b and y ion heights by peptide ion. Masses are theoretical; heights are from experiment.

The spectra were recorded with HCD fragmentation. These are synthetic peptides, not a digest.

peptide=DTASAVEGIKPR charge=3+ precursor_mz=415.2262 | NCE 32
175.119/0.187[y1] 217.082/0.185[b2] 257.179/0.007[y4^2] 272.172/0.236[y2] 285.690/0.105[y5^2]
288.119/0.022[b3] 350.211/0.178[y6^2] 399.745/0.268[y7^2] 400.267/0.269[y3] 435.264/0.199[y8^2]
478.780/0.291[y9^2] 513.351/0.104[y4] 514.298/0.133[y10^2] 570.372/0.851[y5] 699.415/1.000[y6]
798.483/0.281[y7] 869.520/0.117[y8] 956.552/0.031[y9]

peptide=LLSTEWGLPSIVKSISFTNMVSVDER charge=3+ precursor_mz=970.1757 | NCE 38
175.119/0.301[y1] 227.175/0.337[b2] 304.162/1.000[y2] 314.207/0.079[b3] 419.188/0.076[y3]
518.257/0.060[y4] 544.298/0.028[b5] 605.289/0.196[y5] 704.357/0.127[y6] 787.398/0.034[b7]
835.398/0.099[y7] 949.441/0.097[y8] 1050.488/0.109[y9] 1197.557/0.092[y10] 1284.589/0.262[y11]
1397.673/0.089[y12] 1484.705/0.242[y13] 1612.800/0.109[y14] 1711.868/0.039[y15]

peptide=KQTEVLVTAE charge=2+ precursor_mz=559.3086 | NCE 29
148.060/1.000[y1] 219.098/0.992[y2] 257.161/0.034[b2] 293.663/0.006[b5^2] 320.145/0.486[y3]
350.205/0.134[b6^2] 358.208/0.050[b3] 399.740/0.097[b7^2] 419.214/0.078[y4] 450.263/0.209[b8^2]
485.782/0.021[b9^2] 487.251/0.075[b4] 532.298/0.042[y5] 586.320/0.454[b5] 699.404/0.825[b6]
798.472/0.845[b7] 899.520/0.391[b8] 970.557/0.170[b9]